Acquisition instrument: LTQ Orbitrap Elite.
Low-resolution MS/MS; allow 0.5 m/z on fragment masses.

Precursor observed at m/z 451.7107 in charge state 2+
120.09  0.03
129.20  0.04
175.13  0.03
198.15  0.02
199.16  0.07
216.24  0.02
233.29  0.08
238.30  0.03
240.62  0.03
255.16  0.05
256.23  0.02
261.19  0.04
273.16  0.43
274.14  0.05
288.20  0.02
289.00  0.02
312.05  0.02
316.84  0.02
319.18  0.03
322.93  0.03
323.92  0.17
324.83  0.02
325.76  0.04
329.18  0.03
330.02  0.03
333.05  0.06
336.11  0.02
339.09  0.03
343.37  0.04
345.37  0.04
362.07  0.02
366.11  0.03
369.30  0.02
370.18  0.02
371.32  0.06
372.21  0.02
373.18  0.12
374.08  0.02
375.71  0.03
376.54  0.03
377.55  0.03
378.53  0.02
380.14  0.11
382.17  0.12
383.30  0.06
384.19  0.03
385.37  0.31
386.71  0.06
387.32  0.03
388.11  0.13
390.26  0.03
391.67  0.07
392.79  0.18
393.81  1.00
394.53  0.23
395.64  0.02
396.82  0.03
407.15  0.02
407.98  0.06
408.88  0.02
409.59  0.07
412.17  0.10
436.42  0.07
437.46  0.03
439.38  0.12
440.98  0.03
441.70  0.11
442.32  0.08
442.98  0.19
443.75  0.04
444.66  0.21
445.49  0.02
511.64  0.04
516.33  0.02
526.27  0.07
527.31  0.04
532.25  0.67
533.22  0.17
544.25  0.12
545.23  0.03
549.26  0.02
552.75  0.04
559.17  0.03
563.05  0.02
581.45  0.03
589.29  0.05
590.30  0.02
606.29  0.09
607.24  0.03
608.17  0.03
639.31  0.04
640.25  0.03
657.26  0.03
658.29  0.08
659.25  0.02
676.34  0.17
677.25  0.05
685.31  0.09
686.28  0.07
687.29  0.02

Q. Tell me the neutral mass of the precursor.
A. In daltons, 901.407, from (m/z − 1.00728) × 2.

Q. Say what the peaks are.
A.
* 261.19 = b_2
* 532.25 = b_4
* 589.29 = b_5
* 216.24 = y_2-H3PO4
* 273.16 = y_3-H3PO4
* 388.11 = y_4-H3PO4
* 544.25 = y_5-H3PO4
* 658.29 = b_6-H3PO4
* 233.29 = a_2
* 442.98 = precursor-H2O++
* 533.22 = b_4 iso1
* 545.23 = y_5-H3PO4 iso1
* 590.30 = b_5 iso1
* 659.25 = b_6-H3PO4 iso1

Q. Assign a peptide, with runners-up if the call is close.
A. FLRDGS(ph)K
P(correct): 99%

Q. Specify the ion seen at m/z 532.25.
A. For m/z 532.25, the assignment is b_4: the first 4 residues (FLRD), charge 1+.